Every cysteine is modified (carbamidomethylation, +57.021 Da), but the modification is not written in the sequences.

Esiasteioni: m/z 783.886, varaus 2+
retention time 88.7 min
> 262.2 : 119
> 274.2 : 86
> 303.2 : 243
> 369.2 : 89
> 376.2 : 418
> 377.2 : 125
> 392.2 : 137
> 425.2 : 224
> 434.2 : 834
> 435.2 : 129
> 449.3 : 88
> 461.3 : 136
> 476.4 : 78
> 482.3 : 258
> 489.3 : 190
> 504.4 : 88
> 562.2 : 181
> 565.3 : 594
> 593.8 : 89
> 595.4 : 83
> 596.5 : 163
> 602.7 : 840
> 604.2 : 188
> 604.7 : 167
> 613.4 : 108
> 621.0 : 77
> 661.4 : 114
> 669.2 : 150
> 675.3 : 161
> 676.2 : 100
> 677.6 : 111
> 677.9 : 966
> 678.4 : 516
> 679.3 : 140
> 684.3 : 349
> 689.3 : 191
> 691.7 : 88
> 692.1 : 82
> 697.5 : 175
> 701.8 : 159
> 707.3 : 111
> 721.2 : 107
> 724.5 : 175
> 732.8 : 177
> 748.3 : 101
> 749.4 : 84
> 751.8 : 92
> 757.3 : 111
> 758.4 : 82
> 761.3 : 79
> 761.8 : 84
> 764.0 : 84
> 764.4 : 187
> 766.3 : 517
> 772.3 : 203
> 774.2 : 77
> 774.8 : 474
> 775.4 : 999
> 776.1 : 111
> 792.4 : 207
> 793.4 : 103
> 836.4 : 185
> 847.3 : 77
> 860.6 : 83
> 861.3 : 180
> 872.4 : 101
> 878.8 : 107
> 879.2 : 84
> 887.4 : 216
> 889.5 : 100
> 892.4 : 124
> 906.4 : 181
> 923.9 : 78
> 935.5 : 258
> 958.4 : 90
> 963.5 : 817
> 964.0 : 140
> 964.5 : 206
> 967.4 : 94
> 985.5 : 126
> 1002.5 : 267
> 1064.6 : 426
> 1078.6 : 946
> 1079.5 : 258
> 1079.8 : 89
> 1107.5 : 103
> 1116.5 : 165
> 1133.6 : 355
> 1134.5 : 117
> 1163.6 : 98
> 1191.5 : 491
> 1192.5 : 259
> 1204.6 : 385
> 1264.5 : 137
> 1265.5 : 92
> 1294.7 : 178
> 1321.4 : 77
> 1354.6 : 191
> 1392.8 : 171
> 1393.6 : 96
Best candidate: VIYIDGNNLMMQR
Probability: 99%
Other contenders: none
Modifications: none; Elemental formula: C67H111N19O20S2; Explained intensity: 50%; Backbone bonds with an ion: 11 of 12; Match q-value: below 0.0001; Taxon: Prymnesium parvum
What each peak is: y2 = 303.2, y3 = 434.2, y4 = 565.3, y5 = 678.4, y6 = 792.4, y7 = 906.4, y8 = 963.5, y8 2+ = 482.3, y9 = 1078.6, y10 = 1191.5, y10 2+ = 596.5, y11 = 1354.6, y11 2+ = 677.9, b3 = 376.2, b4 = 489.3, b5 = 604.2, b6 = 661.4, b8 = 889.5, b9 = 1002.5, b10 = 1133.6, b11 = 1264.5, b12 = 1392.8, b8-NH3 = 872.4, b9-NH3 = 985.5, b10-NH3 = 1116.5, a4 = 461.3, precursor-H2O 2+ = 774.8, b3 iso1 = 377.2, y3 iso1 = 435.2, y5 iso1 = 679.3, y6 iso1 = 793.4, y9 iso1 = 1079.5, b10 iso1 = 1134.5, y10 iso1 = 1192.5, b11 iso1 = 1265.5, b12 iso1 = 1393.6

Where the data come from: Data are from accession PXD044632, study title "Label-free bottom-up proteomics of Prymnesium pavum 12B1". Sample origin: Prymnesium parvum. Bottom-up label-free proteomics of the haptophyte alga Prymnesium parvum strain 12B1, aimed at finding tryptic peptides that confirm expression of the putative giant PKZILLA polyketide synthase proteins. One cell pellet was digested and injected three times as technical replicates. Sample details: strain: 12B1; material: lyophilized cell pellet; extract: tryptic peptides (urea/SDS lysate). Enzymatic digestion was performed using trypsin. Instrument: Orbitrap Fusion; fragmentation: CID. Low-resolution MS/MS; allow 0.5 m/z on fragment masses.